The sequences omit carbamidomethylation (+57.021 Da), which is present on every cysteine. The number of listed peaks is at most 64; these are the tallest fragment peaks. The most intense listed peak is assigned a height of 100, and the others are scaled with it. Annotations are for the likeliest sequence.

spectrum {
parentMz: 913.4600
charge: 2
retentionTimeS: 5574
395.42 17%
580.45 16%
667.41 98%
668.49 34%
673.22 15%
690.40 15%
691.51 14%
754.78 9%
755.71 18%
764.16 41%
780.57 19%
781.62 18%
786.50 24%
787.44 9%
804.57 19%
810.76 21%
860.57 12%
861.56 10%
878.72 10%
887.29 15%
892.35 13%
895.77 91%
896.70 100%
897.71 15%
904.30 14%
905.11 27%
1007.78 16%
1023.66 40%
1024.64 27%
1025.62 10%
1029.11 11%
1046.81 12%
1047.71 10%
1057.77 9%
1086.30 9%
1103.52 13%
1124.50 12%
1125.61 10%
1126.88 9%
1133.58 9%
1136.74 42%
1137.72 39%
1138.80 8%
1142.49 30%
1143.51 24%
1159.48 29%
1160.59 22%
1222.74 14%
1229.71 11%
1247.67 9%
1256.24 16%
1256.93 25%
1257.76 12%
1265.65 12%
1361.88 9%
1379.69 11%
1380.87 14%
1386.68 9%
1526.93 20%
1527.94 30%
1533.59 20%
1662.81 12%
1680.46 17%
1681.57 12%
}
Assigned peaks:
- 395.42: y3
- 580.45: y5
- 667.41: y6
- 668.49: y6 isotope
- 690.40: b5
- 764.16: y13^2
- 780.57: y7
- 786.50: b6-NH3
- 787.44: b6-NH3 isotope
- 895.77: y8
- 1023.66: y9
- 1024.64: y9 isotope
- 1046.81: b8
- 1047.71: b8 isotope
- 1136.74: y10
- 1229.71: b10-NH3
- 1247.67: y11-H2O
- 1265.65: y11
- 1361.88: y12-H2O
- 1379.69: y12
- 1526.93: y13
Peptide candidates: {"WIFNELQDISNATFK": 0.99}
Mods: none; Chemical formula: C85H124N20O25; Calculated monoisotopic mass: 1824.9046 Da; Error: +0.4 ppm; Matched intensity: 42%; Cleavages seen: 10 of 14; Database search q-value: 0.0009; Residues the ladder does not order: W1-I2, N11-A12, T13-K15

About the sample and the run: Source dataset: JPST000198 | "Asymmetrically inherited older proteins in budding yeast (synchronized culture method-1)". Species of origin: Saccharomyces cerevisiae. Experimental condition: material: daughter cells; treatment: alpha-factor synchronization; time: one cell cycle after G1 release; fraction: fraction 4. Digestion: trypsin. The measurements were made on LTQ Orbitrap. Fragment m/z values are accurate only to about 0.5.